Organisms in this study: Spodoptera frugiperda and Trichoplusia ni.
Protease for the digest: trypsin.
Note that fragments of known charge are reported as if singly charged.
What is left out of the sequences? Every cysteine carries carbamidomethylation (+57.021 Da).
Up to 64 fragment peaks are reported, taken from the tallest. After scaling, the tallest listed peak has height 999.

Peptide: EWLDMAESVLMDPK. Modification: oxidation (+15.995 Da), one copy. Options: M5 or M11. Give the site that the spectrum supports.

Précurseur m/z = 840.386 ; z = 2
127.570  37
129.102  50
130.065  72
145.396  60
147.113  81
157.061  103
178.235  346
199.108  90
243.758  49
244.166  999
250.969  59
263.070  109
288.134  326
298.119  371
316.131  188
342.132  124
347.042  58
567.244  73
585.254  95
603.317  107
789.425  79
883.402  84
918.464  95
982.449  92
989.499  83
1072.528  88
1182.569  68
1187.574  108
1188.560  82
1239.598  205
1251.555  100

EWLDM[Oxidation]AESVLMDPK, with M5 as the site. A fit to y5 at 603.317, y8 at 918.464 and y9 at 989.499 is obtained with M5 and not with M11.

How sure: very strong, 99%
Interpreted peaks: 244.166 is y2, 298.119 is b2-18, 288.134 is a2, 316.131 is b2, 263.070 is internal DM[Oxidation], 603.317 is y5, 1251.555 is y11, 918.464 is y8, 989.499 is y9, 147.113 is y1, 789.425 is y7, 129.102 is y1-18